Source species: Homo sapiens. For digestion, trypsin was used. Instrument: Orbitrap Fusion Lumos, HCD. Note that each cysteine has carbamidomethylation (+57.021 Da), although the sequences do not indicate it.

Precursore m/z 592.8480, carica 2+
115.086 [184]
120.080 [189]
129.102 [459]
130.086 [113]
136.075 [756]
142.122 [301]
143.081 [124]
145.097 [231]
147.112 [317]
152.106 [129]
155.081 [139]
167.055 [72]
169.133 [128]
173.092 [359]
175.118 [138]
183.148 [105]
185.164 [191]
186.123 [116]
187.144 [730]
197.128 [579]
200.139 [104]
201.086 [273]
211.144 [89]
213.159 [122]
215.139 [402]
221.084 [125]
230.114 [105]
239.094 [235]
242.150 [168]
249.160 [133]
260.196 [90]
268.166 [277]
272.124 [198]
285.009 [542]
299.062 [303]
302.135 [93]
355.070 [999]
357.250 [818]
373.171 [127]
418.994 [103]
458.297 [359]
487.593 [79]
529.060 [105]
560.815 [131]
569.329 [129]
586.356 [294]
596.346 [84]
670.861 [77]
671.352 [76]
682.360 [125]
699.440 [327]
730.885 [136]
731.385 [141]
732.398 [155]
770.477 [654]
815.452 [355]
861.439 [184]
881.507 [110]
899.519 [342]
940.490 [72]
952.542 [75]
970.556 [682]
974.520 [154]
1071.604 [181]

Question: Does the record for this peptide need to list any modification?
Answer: No, none.

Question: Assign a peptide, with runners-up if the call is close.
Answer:
1) LTAEAIQTPLK, probability 99%

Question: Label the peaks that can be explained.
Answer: y1+ +K at 147.112; y2+ +L at 260.196; y3+ +P at 357.250; y4+ +T at 458.297; y5+ +Q at 586.356; y6+ +I at 699.440; y7+ +A at 770.477; y8+ +E at 899.519; y9+ +A at 970.556; y10+ +T at 1071.604; b2+ +LT at 215.139; y1-H2O+ at 129.102; y1-NH3+ at 130.086; y5-NH3+ at 569.329; y8-H2O+ at 881.507; y9-H2O+ at 952.542; b2-H2O+ at 197.128; b3-H2O+ at 268.166; a2+ at 187.144; internal-TA-CO at 145.097; internal-TA-H2O at 155.081; internal-TA at 173.092; internal-PL-CO at 183.148; internal-AE at 201.086; internal-PL at 211.144; internal-QT at 230.114; internal-IQ at 242.150; internal-AEA at 272.124; internal-TAE at 302.135; internal-TAEA at 373.171

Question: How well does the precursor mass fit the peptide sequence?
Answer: Calculated m/z 592.8479 implies an error of +0.2 ppm.

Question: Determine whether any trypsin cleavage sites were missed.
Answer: No missed sites.

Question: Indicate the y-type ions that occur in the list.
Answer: y1, y2, y3, y4, y5, y6, y7, y8, y9 and y10.

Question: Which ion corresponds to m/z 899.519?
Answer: The peak at m/z 899.519 is the ion y8+, which here means the last 8 residues (EAIQTPLK), charge 1+.